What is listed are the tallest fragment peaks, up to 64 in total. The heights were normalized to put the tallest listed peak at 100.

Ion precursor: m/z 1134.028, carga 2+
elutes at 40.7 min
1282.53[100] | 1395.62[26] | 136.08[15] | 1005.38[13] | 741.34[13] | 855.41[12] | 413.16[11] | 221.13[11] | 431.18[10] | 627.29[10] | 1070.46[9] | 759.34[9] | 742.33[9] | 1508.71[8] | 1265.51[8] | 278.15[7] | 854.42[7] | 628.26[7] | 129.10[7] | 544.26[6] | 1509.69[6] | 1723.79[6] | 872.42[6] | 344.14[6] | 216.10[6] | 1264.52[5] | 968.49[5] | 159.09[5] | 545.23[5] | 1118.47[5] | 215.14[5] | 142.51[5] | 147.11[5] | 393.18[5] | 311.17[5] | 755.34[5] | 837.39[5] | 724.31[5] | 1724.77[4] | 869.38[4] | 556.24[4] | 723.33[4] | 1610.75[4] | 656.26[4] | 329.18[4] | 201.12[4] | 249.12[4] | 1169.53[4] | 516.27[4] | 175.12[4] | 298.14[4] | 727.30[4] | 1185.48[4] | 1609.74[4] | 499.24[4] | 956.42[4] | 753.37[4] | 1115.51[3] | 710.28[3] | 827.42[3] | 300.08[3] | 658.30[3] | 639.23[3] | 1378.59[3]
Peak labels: 1282.53 y_11, 1395.62 y_12, 136.08 imm(Y), 741.34 b_7-H2O, 855.41 b_8-NH3, 413.16 b_4-H2O, 431.18 b_4, 627.29 y_5, 1070.46 y_9, 759.34 b_7, 742.33 b_7-NH3, 1508.71 y_13, 1265.51 y_11-NH3, 278.15 y_2, 854.42 b_8-H2O, 129.10 y_1-H2O, 544.26 b_5, 1723.79 y_15, 872.42 b_8, 344.14 b_3, 216.10 internal-NT, 1264.52 y_11-H2O, 968.49 b_9-NH3, 215.14 internal-TL, 147.11 y_1, 393.18 y_3, 311.17 internal-LNT-H2O, 755.34 y_6, 869.38 y_7, 556.24 y_4, 1610.75 y_14 M+1, 656.26 internal-PDNSNQ, 329.18 internal-LNT, 201.12 a_2, 516.27 a_5, 1185.48 y_10, 1609.74 y_14, 956.42 y_8, 658.30 b_6, 1378.59 y_12-NH3
Suggested sequence: IDDSLNTLLPDNSNQAYDMK
Posterior probability: 0.99
Lower-ranked matches: -
Modified residues: none | Formula: C95H151N25O37S | Share of listed intensity explained: 76%

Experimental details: Sample conditions: organism: human gut metagenome; material: feces (ex vivo cultured gut microbiota). The peptides come from proteins digested with trypsin. Instrument: Orbitrap Exploris 480 (fragmentation by HCD).